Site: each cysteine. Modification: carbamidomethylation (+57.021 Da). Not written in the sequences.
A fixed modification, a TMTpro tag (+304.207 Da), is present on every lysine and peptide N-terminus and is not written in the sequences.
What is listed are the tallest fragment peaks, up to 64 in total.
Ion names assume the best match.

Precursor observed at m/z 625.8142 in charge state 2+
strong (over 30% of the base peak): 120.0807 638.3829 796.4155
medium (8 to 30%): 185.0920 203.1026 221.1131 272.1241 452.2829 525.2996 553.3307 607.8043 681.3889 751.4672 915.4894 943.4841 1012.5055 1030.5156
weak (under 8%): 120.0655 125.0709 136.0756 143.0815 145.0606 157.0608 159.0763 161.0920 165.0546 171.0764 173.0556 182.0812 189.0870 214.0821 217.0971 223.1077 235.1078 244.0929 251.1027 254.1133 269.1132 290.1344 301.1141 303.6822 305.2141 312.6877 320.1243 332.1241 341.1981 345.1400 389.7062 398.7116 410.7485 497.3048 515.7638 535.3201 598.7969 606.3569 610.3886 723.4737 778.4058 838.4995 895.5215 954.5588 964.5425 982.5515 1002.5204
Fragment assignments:
y1	120.0655
Imm-F	120.0807
int(GD-CO)	145.0606
int(ST-CO)	161.0920
int(ST-H2O)	171.0764
int(GD)	173.0556
int(ST)	189.0870
y2-H2O	203.1026
int(FS-H2O)	217.0971
y2	221.1131
int(FS)	235.1078
int(AGD)	244.0929
y3-H2O	290.1344
tag ion	305.2141
int(GDF)	320.1243
int(TAGD)	345.1400
b1	452.2829
b2-H2O	535.3201
b2	553.3307
b3-H2O	606.3569
b4	681.3889
b5-H2O	778.4058
b5	796.4155
a6	915.4894
b6	943.4841
a7	1002.5204
b7-H2O	1012.5055
b7	1030.5156
Potential peptides:
  FTAGDFSTT, probability 99%
Molecular formula: C50[13C]7H84N10[15N]2O19
Monoisotopic mass: 1249.6151 Da
Error: -1.0 ppm
Intensity explained: 62%
Cleavages seen: 7 of 8
Protein match: V-type proton ATPase subunit D (Atp6v1d, P57746)
Measured neutral mass: 1249.614 Da
Termini: one end was not made by the enzyme

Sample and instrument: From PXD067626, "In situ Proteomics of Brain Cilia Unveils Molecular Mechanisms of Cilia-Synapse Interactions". The sample was taken from Mus musculus. Recorded for this sample: extract: streptavidin-enriched biotinylated proteins; fraction: fraction 5. Proteins were proteolysed with trypsin. The data were collected using HCD fragmentation.